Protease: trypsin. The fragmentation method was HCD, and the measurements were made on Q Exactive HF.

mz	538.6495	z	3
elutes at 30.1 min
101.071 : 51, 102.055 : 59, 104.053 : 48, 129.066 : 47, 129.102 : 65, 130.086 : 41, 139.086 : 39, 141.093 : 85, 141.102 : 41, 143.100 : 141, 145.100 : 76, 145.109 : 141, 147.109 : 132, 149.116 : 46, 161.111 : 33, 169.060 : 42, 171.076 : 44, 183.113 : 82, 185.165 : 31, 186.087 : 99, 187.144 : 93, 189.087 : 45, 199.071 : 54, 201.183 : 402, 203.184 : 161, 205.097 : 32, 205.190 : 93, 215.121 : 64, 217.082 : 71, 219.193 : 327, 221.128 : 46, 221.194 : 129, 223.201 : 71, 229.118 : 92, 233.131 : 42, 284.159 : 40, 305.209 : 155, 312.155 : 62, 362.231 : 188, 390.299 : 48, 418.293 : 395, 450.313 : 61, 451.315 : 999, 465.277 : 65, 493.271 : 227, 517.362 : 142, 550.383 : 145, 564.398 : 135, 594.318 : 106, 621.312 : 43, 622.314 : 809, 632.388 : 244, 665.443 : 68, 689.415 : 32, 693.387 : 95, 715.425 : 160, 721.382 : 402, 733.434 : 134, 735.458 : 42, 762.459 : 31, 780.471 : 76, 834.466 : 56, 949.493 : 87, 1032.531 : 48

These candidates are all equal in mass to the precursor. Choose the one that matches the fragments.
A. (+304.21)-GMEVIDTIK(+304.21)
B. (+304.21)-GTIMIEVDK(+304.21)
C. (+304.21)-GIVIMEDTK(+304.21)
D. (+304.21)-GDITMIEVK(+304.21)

A.

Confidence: 99%
Labelled peaks: 102.055 [E immonium] | 104.053 [M immonium] | 189.087 [internal DT-28] | 199.071 [internal DT-18] | 217.082 [internal DT] | 229.118 [internal EV] | 305.209 [cleaved tag] | 362.231 [b1] | 451.315 [y1] | 465.277 [a2] | 493.271 [b2] | 564.398 [y2] | 594.318 [a3] | 622.314 [b3] | 665.443 [y3] | 693.387 [a4] | 721.382 [b4] | 762.459 [y4-18] | 780.471 [y4] | 834.466 [b5] | 949.493 [b6] | 1032.531 [b7-18]